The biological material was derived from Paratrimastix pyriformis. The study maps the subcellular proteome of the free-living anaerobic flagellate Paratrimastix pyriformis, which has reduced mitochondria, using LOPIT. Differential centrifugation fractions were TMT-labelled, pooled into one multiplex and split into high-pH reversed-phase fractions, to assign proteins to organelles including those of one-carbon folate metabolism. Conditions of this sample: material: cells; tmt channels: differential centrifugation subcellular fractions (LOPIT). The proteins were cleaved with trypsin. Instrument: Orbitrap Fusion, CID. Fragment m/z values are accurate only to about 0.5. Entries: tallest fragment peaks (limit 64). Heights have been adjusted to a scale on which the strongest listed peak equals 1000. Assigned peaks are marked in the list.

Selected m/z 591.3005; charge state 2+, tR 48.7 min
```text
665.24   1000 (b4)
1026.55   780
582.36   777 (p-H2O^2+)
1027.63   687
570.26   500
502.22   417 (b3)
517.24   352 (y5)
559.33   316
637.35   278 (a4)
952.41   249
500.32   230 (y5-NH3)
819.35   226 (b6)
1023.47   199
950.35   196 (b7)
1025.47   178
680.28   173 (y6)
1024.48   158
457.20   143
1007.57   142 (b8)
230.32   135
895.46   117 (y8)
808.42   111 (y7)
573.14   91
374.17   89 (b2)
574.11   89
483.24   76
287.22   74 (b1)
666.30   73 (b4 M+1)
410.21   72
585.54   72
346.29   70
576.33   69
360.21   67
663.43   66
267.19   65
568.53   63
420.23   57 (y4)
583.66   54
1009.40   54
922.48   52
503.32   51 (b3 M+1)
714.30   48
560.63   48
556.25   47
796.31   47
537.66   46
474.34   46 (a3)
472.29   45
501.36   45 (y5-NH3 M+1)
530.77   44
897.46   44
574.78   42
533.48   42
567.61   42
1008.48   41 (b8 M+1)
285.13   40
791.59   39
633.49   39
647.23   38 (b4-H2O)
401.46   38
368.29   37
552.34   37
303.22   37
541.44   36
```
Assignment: (tmt)-GSQYPGMGR - 99%
Monoisotopic mass: 1180.5862 Da
Mass error: +0.2 ppm
Explained intensity: 47%
Bond coverage: 8 of 8
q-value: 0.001
Protein's organism: Paratrimastix pyriformis
Measured neutral mass: 1180.586 Da